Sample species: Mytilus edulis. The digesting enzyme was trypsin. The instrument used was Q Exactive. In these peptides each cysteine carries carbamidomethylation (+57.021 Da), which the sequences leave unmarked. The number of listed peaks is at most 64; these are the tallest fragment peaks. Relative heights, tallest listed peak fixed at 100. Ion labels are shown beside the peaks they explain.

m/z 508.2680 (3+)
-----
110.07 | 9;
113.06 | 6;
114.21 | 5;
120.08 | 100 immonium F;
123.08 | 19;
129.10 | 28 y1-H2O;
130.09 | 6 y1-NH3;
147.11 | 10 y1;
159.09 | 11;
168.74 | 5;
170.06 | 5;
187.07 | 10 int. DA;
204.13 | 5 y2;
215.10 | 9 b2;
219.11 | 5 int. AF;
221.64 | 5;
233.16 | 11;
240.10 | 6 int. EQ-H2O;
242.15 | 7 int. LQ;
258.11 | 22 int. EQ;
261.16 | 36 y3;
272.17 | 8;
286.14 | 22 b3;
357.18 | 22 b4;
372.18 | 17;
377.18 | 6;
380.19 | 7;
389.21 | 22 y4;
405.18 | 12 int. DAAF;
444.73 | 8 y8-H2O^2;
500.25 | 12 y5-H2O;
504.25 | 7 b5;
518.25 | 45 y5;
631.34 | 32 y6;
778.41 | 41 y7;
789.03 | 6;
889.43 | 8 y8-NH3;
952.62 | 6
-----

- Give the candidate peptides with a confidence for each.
  1. VDAAFLQFIEQGGK	near certain

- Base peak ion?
  m/z 120.08 is immonium F: the immonium ion of phenylalanine.